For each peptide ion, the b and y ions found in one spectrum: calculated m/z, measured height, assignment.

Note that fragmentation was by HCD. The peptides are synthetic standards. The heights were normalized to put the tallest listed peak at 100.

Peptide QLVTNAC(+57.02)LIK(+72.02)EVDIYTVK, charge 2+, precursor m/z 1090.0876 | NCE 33
147.113 73 y1
242.150 100 b2
341.218 33 b3
347.229 36 y3
510.292 49 y4
623.376 40 y5
738.403 31 y6
966.514 52 y8
1166.630 51 y9
1279.714 31 y10
1392.798 26 y11
1556.799 65 b13

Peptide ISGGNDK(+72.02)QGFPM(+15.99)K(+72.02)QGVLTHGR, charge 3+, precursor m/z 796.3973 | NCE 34
175.119 35 y1
201.123 24 b2
232.140 27 y2
258.145 5 b3
292.169 13 y5^2
369.199 35 y3
429.209 5 b5
470.247 40 y4
534.301 10 y9^2
544.236 12 b6
583.331 46 y5
607.819 6 y10^2
656.346 100 y11^2
682.399 11 y6
729.880 8 y12^2
739.421 85 y7
758.390 11 y13^2
867.480 46 y8
872.411 7 b8
1067.596 34 y9
1076.501 9 b10
1094.034 5 y19^2
1137.550 5 y20^2
1214.631 7 y10
1311.684 38 y11
1515.774 5 y13

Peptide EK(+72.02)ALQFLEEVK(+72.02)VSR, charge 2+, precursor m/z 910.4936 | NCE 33
175.119 12 y1
262.151 17 y2
330.166 37 b2
361.219 12 y3
401.203 53 b3
514.287 6 b4
561.336 18 y4
642.346 3 b5
660.404 16 y5
789.446 23 y6
918.489 52 y7
1031.573 65 y8
1178.642 100 y9
1306.700 69 y10
1419.784 37 y11
1490.821 42 y12

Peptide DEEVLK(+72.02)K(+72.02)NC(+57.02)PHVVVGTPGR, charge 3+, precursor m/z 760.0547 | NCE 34
175.119 45 y1
232.140 6 y2
245.077 75 b2
329.193 29 y3
374.119 100 b3
430.241 6 y4
461.267 17 y9^2
473.188 27 b4
487.262 44 y5
509.793 13 y10^2
586.272 7 b5
586.331 40 y6
646.830 2 y12^2
685.399 60 y7
784.468 24 y8
786.388 5 b6
846.917 8 b13^2
921.526 11 y9
1018.579 62 y10
1178.610 8 y11

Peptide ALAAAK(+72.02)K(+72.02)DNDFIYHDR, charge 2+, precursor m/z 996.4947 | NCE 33
175.119 49 y1
185.128 46 b2
256.166 59 b3
290.146 19 y2
327.203 31 b4
398.240 23 b5
427.205 47 y3
590.268 79 y4
598.356 12 b6
703.352 20 y5
797.878 10 y11^2
833.397 16 y12^2
850.421 56 y6
868.916 12 y13^2
904.434 10 y14^2
965.448 21 y7
1079.490 49 y8
1194.517 84 y9
1394.634 100 y10
1594.750 46 y11
1665.787 43 y12
1736.824 23 y13